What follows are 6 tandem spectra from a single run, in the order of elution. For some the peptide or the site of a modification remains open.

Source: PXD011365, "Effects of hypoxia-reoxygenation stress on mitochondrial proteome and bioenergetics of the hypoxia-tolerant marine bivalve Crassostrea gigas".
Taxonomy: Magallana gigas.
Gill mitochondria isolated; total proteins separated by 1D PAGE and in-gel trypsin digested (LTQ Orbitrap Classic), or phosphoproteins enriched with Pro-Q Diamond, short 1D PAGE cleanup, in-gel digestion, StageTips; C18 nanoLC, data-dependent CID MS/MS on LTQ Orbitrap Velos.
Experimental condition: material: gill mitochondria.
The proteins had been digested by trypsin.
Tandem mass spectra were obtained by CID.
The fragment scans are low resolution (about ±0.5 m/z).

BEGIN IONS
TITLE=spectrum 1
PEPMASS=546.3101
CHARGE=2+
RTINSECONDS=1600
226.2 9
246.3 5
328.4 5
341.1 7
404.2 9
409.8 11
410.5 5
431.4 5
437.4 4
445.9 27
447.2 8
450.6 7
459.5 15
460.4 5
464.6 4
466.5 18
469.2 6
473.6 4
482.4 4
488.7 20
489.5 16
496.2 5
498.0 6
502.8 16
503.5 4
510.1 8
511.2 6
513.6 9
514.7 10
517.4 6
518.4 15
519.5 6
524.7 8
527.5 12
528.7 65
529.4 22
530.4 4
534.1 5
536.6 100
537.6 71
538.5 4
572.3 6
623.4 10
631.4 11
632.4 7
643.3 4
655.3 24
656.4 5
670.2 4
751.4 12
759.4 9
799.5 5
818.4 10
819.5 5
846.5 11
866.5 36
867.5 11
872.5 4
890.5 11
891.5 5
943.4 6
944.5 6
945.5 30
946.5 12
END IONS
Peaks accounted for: y7 at 866.5, b8 at 945.5, b8 iso1 at 946.5, y6 at 751.4, y7 iso1 at 867.5, b7 at 846.5, y5 at 623.4, a7 at 818.4, b2 at 226.2, b3 at 341.1, b4 at 469.2, y2 at 246.3
Best candidate: PQDKYTLVK (99%)
Calculated mass: 1090.6023 Da; Mass error: +3.1 ppm; Explained intensity: 19%; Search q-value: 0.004

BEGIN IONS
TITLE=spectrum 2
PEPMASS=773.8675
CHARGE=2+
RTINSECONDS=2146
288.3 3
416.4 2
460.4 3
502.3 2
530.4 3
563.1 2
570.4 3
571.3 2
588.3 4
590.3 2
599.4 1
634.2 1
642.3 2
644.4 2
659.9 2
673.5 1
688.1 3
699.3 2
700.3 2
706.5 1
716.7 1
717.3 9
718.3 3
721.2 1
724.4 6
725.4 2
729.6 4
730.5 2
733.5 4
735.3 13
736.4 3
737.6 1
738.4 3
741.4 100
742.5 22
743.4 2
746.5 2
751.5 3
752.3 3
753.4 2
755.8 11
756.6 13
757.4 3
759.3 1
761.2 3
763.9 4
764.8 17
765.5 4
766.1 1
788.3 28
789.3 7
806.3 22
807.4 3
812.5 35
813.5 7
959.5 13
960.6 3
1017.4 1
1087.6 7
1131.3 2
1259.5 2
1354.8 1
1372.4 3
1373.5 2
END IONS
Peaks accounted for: y6 at 741.4, y7 at 812.5, b8-18 at 788.3, b8 at 806.3, y6 iso1 at 742.5, p-18(2+) at 764.8, b7 at 735.3, y8 at 959.5, b7-18 at 717.3, y7 iso1 at 813.5, y9 at 1087.6, y6-17 at 724.4, b6 at 588.3, y12(2+) at 688.1, b8 iso1 at 807.4, y4 at 530.4, b7 iso1 at 736.4, y8 iso1 at 960.6, y13(2+) at 738.4, y6-17 iso1 at 725.4, y5 at 644.4, b10 at 1017.4
Best candidate: ATDGDQFAPNNQLR (99%)
Calculated mass: 1545.7172 Da; Mass error: +2.1 ppm; Explained intensity: 73%; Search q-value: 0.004

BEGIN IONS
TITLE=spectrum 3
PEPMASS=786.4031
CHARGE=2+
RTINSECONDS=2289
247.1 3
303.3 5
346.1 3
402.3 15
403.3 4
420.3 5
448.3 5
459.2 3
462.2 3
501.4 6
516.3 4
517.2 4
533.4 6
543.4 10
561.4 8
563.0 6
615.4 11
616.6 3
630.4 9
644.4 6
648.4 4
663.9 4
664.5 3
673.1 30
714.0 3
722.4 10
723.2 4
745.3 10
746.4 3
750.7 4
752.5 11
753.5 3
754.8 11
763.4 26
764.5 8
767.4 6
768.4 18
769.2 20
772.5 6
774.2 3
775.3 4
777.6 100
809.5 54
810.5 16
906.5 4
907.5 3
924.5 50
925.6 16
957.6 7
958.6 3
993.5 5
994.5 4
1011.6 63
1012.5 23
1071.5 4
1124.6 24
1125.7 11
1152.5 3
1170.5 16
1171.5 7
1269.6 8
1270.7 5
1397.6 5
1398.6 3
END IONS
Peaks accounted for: p-18(2+) at 777.6, y9 at 1011.6, y7 at 809.5, y8 at 924.5, y12(2+) at 673.1, b8 at 763.4, y10 at 1124.6, y9 iso1 at 1012.5, y8 iso1 at 925.6, b12 at 1170.5, y7 iso1 at 810.5, y3 at 402.3, y10 iso1 at 1125.7, y6 at 752.5, y5 at 615.4, b8-18 at 745.3, b6-18 at 543.4, y13(2+) at 722.4, b7-18 at 630.4, b8 iso1 at 764.5, b6 at 561.4, b10 at 957.6, b12 iso1 at 1171.5, y4 at 501.4, y11(2+) at 644.4, y10(2+) at 563.0, a6 at 533.4, y9-18 at 993.5, y2 at 303.3, a5 at 420.3, b14 at 1397.6, b5 at 448.3, b7 at 648.4, y3 iso1 at 403.3, b11 at 1071.5, y8-18 at 906.5, b14 iso1 at 1398.6, y5 iso1 at 616.6, b10 iso1 at 958.6, y6 iso1 at 753.5
Best candidate: AGVGYLSN[Deamidated]GHNVVQR (99%)
Calculated mass: 1570.7852 Da; Mass error: +4.1 ppm; Explained intensity: 83%; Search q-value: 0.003

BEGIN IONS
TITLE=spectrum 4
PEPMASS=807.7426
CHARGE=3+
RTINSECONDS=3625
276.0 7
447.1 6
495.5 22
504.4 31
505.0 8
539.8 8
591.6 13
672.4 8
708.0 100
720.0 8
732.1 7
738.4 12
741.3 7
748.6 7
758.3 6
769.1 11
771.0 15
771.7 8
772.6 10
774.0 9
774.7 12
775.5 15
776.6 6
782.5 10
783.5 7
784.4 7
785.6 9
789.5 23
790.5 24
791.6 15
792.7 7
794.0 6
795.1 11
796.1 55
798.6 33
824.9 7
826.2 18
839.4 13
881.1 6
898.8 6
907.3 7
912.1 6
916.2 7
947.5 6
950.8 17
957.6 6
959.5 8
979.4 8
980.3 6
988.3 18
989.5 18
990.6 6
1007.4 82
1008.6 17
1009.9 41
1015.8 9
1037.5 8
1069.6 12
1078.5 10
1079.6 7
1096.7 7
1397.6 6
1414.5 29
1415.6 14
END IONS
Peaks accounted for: b15(2+) at 708.0, y9 at 1007.4, b5 at 504.4, b15 at 1414.5, y16(2+) at 826.2, y20(2+) at 988.3, y9 iso1 at 1008.6, y15(2+) at 775.5, b15 iso1 at 1415.6, y5 at 591.6, y7 at 839.4, y21(2+) at 1069.6, y6 at 738.4, y10 at 1078.5, y19(2+) or a10 at 959.5, y10(2+) at 539.8, b14(2+) at 672.4, y2 at 276.0, b19(2+) at 916.2, y10 iso1 at 1079.6, b20-18(2+) at 957.6, b15-17 at 1397.6
Best candidate: VIAYGPGLTN[Deamidated]GNANAPATFTVDTR (60%) / VIAYGPGLTNGN[Deamidated]ANAPATFTVDTR (20%)
The fragments leave the site open.

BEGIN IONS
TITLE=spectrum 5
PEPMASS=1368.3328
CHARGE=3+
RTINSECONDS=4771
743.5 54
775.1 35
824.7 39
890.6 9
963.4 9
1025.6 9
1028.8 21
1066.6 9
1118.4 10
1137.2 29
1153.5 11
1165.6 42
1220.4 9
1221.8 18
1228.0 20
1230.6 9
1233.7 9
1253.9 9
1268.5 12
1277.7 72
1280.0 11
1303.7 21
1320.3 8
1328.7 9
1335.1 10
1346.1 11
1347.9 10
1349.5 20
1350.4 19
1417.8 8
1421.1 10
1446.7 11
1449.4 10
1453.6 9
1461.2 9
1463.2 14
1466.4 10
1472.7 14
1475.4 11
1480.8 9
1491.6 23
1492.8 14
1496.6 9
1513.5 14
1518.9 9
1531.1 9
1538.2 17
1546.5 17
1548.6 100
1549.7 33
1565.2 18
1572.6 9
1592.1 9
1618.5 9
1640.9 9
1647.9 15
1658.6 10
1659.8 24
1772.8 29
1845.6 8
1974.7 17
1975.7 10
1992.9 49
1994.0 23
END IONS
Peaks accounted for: y13 at 1548.6, b23(2+) at 1277.7, y20(2+) at 1165.6, y14(2+) at 824.7, y13(2+) at 775.1, y13 iso1 at 1549.7, b16 at 1772.8, y19(2+) at 1137.2, b15 at 1659.8, y22(2+) at 1303.7, b22(2+) at 1228.0, b13-18 at 1349.5, b13-18 iso1 at 1350.4, y14 at 1647.9, b11 at 1153.5, y25(2+) at 1475.4, y16(2+) at 963.4, y9 at 1066.6, b10 at 1025.6, b27(2+) at 1518.9, b29(2+) at 1618.5, b14 at 1496.6
Best candidate: AGELPMEIALQTIEYLGSEMDYVPWQAAQTELSYVR via the M+1 peak (90%)
Calculated mass: 4100.9751 Da; Explained intensity: 50%; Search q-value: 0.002

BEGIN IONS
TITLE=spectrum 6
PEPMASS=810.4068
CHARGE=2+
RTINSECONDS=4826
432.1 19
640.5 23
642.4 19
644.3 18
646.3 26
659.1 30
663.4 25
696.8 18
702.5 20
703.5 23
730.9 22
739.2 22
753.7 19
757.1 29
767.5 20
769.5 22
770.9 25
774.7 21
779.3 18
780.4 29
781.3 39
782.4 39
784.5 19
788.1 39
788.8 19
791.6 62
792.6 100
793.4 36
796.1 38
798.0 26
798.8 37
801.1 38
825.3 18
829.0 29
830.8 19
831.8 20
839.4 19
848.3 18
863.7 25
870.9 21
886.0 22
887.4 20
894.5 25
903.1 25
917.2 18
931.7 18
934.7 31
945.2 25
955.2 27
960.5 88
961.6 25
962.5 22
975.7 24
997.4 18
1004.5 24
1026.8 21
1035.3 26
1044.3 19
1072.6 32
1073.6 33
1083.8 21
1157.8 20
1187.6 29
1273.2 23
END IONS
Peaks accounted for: y9 at 960.5, y14(2+) at 781.3, p-18(2+) at 801.1, y10 at 1073.6, b6 at 659.1, y11 at 1187.6, y9 iso1 at 961.6, y7 at 702.5, b6-17 at 642.4, b4 at 432.1
Best candidate: GFNINIEENAGLEAK via the M+1 peak (40%)